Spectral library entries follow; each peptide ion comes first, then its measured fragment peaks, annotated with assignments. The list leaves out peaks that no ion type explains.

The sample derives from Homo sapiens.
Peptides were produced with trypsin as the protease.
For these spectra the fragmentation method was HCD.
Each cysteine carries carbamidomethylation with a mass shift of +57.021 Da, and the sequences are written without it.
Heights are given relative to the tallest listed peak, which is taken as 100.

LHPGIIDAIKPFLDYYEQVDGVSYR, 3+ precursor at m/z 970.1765
110.073; 15 "imm(H)"
120.082; 3 "imm(F)"
136.077; 5 "imm(Y)"
155.083; 4 "int. PG"
175.121; 3 "y1"
217.135; 3 "int. PF-CO"
223.158; 19 "a2"
245.131; 4 "int. PF"
251.153; 100 "b2"
268.169; 7 "int. PGI"
300.159; 4 "int. IDA"
358.217; 2 "int. PFL"
381.254; 6 "int. PGII"
413.243; 3 "int. IIDA"
425.219; 5 "y3"
473.246; 3 "int. PFLD"
496.282; 9 "int. PGIID"
518.314; 4 "b5"
567.320; 12 "int. PGIIDA"
581.311; 36 "y5"
696.339; 30 "y6"
795.407; 12 "y7"
817.466; 5 "b8"
923.468; 11 "y8"
925.946; 4 "y15²⁺"
930.552; 8 "b9"
932.487; 4 "y24³⁺"
989.992; 3 "y16²⁺"
1052.505; 11 "y9"
1058.644; 3 "b10"
1082.056; 2 "y18²⁺"
1082.552; 4 "y18²⁺ isotope"
1139.569; 3 "y19²⁺"
1196.116; 5 "y20²⁺"
1215.580; 8 "y10"
1281.175; 3 "y22²⁺"
1320.689; 3 "y23-H2O²⁺"
1329.692; 65 "y23²⁺"
1378.641; 9 "y11"
1493.676; 7 "y12"
1850.879; 21 "y15"
1978.991; 5 "y16"
Certainty: 99%

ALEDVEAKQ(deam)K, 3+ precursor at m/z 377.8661
129.102; 87 "y1-H2O"
130.086; 14 "y1-NH3"
147.112; 27 "y1"
157.133; 100 "a2"
185.127; 23 "b2"
258.144; 6 "y2-H2O"
276.154; 7 "y2"
293.663; 7 "y5-H2O²⁺"
352.202; 7 "y6²⁺"
409.714; 5 "y7²⁺"
465.230; 40 "y8-H2O²⁺"
474.236; 8 "y8²⁺"
475.285; 24 "y4"
586.314; 7 "y5-H2O"
604.327; 37 "y5"
703.401; 7 "y6"
818.420; 17 "y7"
Certainty: 99%